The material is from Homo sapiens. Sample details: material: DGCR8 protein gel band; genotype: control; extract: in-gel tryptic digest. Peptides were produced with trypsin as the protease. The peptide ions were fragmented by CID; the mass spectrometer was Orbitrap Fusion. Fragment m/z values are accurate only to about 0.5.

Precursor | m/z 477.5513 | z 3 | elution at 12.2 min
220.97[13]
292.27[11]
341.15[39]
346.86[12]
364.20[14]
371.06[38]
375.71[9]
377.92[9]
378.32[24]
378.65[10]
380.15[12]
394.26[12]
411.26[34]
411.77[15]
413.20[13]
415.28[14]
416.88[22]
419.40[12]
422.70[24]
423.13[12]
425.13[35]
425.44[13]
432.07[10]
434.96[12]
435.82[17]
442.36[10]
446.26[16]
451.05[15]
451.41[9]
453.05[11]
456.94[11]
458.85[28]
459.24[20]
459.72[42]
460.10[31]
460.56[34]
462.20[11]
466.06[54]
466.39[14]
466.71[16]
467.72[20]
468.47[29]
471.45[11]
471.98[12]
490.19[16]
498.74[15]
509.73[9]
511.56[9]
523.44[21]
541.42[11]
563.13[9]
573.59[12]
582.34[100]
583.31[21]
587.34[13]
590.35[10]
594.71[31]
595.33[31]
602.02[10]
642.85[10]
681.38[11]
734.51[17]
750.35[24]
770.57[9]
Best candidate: NQKSEYVM(+15.99)AC(+57.02)GK (confidence 99%)
Modifications: oxidation on M8 and carbamidomethylation on C10
Molecular formula: C58H95N17O21S2
Monoisotopic mass: 1429.6330 Da
Bonds covered: 8 of 11
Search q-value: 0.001
From protein: Microprocessor complex subunit DGCR8 (DGCR8, Q8WYQ5)
Organism: Homo sapiens
Neutral mass: 1429.632 Da
Order taken from the database: N1-Q2, S4-E5, C10-G11
Peak assignments:
341.15	y(6)++
364.20	y(3)
371.06	b(3)
375.71	b(6)++
422.70	y(7)++
425.13	b(7)++
498.74	b(8)++
582.34	y(5)
583.31	y(5) 13C
587.34	b(5)
594.71	y(10)++
642.85	b(11)++
681.38	y(6)
750.35	b(6)